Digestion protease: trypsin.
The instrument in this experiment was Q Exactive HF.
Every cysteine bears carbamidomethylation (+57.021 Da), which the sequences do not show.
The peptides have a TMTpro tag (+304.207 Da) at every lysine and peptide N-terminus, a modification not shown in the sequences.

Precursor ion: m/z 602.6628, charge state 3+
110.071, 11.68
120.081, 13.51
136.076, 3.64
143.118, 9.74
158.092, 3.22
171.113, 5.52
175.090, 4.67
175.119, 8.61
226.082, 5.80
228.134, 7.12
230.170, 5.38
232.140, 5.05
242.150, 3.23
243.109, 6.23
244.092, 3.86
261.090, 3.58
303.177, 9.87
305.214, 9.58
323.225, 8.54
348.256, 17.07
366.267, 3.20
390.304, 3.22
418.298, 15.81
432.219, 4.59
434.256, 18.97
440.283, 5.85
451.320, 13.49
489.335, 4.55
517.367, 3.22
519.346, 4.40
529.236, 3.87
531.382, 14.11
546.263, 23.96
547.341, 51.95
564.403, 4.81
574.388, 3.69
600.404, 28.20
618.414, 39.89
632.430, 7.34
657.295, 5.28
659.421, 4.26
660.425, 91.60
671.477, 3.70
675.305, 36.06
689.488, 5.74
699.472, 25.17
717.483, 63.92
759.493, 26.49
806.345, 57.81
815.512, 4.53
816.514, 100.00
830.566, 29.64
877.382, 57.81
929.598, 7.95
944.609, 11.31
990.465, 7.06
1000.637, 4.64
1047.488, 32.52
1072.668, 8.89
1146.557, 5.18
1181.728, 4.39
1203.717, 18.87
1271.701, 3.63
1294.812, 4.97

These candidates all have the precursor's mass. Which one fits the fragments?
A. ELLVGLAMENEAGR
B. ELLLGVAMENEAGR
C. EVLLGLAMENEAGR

Candidate A, ELLVGLAMENEAGR.

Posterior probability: 99%
Annotated peaks: 175.12 is y1+; 232.14 is y2+; 303.18 is y3+; 432.22 is y4+; 546.26 is y5+; 675.31 is y6+; 806.35 is y7+; 877.38 is y8+; 990.47 is y9+; 1047.49 is y10+; 1146.56 is y11+; 434.26 is b1+; 547.34 is b2+; 660.43 is b3+; 759.49 is b4+; 816.51 is b5+; 929.60 is b6+; 1000.64 is b7+; 158.09 is y1-NH3+; 529.24 is y5-NH3+; 657.30 is y6-H2O+; 519.35 is a2+; 632.43 is a3+; 143.12 is int. GL-CO; 171.11 is int. GL; 226.08 is int. EN-H2O; 242.15 is int. GLA; 244.09 is int. EN; 261.09 is int. ME; 305.21 is intact tag